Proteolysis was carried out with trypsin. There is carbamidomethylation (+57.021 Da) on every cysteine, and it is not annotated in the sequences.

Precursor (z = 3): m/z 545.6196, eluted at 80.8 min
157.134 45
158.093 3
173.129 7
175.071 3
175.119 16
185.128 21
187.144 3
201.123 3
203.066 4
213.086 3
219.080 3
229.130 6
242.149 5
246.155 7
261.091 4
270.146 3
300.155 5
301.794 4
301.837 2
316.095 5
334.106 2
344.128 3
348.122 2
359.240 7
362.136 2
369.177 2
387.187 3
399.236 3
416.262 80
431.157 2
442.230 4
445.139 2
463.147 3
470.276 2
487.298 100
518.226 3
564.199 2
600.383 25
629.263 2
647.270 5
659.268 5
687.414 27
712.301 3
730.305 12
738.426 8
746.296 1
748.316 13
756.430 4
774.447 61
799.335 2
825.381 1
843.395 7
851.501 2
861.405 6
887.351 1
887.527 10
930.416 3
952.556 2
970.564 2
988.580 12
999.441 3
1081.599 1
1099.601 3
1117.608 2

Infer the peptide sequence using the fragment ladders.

With m/z 545.6196 and charge 3+, the precursor has a neutral mass of 1633.837 Da.

In the y series, reading runs from the C-terminus and begins at water plus a proton (19.018):
y1 175.119: +156.101 = R
y2 246.155: +71.036 = A
y3 359.240: +113.085 = L/I
y4 416.262: +57.022 = G
y5 487.298: +71.036 = A
y6 600.383: +113.085 = L/I
y7 687.414: +87.031 = S
y8 774.447: +87.033 = S
y9 887.527: +113.080 = L/I
y10 988.580: +101.053 = T
Interval from the last y ion to the full peptide (MH+): 646.26 = unidentified residues

b series (read from the N-terminus; start 1.007, a proton):
b2 185.128: +184.121 = a gap that fits A + L/I (order open)
b3 300.155: +115.027 = D
b4 387.187: +87.032 = S
b5 518.226: +131.039 = M
b6 647.270: +129.044 = E
b7 748.316: +101.046 = T
b8 861.405: +113.089 = L/I

From these steps alone: <184.121>DSMETLSSLAGLAR. Any L could be I.

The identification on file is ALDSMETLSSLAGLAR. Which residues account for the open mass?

The gap of 184.121 is AL, calculated 184.121.
Whole peptide: calculated 1633.835 Da, measured 1633.837.

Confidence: firm
Peaks accounted for: 487.298 is y5, 416.262 is y4, 774.447 is y8, 157.134 is a2, 687.414 is y7, 600.383 is y6, 185.128 is b2, 175.119 is y1, 748.316 is b7, 730.305 is b7-H2O, 988.580 is y10, 887.527 is y9, 173.129 is internal LS-CO, 359.240 is y3, 246.155 is y2, 843.395 is b8-H2O, 861.405 is b8, 229.130 is y2-NH3, 647.270 is b6, 300.155 is b3, 316.095 is internal DSM-H2O, 242.149 is internal LAG, 261.091 is internal ME, 203.066 is internal DS, 756.430 is y8-H2O, 201.123 is internal LS, 344.128 is internal MET-H2O, 158.093 is y1-NH3, 1099.601 is y11-H2O, 518.226 is b5, 463.147 is internal DSME, 387.187 is b4, 399.236 is y4-NH3, 219.080 is internal SM, 175.071 is internal SS, 930.416 is b9-H2O, 334.106 is internal DSM, 369.177 is b4-H2O, 362.136 is internal MET, 348.122 is internal SME, 970.564 is y10-H2O, 470.276 is y5-NH3, 629.263 is b6-H2O